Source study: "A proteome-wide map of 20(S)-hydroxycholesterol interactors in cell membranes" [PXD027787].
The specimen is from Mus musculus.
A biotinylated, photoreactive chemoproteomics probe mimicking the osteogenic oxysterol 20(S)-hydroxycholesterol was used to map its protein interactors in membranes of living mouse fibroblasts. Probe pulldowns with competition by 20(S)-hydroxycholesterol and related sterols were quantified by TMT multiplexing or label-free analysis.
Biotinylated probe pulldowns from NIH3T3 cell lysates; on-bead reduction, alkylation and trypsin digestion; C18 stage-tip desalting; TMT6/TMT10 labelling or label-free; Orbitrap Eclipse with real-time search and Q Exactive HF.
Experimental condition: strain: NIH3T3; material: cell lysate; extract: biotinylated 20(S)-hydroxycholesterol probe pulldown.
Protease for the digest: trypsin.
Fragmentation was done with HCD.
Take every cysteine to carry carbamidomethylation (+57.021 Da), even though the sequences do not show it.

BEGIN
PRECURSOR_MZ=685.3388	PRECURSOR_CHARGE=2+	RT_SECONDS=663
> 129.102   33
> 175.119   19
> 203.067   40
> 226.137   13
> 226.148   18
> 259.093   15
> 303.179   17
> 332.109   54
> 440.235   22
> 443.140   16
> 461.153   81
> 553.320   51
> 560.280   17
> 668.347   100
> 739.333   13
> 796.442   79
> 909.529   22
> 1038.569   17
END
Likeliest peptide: SDEEIKDLHQR (high)
Mods: none; Chemical formula: C56H92N18O22; Precursor error: -0.2 ppm; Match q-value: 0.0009; Taxon: Mus musculus; Neutral mass: 1368.663 Da; Cleavage: one end was not made by the enzyme
Fragment matches:
175.119: y1+
303.179: y2+
440.235: y3+
553.320: y4+
668.347: y5+
796.442: y6+
909.529: y7+
1038.569: y8+
203.067: b2+
332.109: b3+
461.153: b4+
443.140: b4-H2O+
259.093: internal EE